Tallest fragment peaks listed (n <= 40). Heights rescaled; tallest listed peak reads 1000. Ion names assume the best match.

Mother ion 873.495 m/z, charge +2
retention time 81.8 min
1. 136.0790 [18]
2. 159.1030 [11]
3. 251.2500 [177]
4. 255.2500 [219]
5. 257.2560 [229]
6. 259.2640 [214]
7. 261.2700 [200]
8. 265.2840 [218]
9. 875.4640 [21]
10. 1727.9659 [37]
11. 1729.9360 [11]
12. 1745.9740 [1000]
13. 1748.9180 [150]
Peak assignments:
prec: 1745.9740
Match: [TMTpro]-DASTSVSTLEK[TMTpro]
Estimated confidence: about even

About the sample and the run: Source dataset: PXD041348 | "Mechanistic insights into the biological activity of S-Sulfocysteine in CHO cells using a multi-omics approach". Species: Cricetulus griseus. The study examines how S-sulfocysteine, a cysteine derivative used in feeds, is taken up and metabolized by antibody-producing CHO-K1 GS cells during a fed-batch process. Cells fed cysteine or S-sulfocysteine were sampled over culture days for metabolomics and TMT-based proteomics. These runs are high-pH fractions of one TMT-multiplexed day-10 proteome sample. Sample details: run type: fraction series; strain: CHO-K1 GS; material: cells; extract: tryptic peptides, high pH reversed-phase fraction; fraction: fraction 2. For digestion, trypsin was used. Which instrument? timsTOF Pro.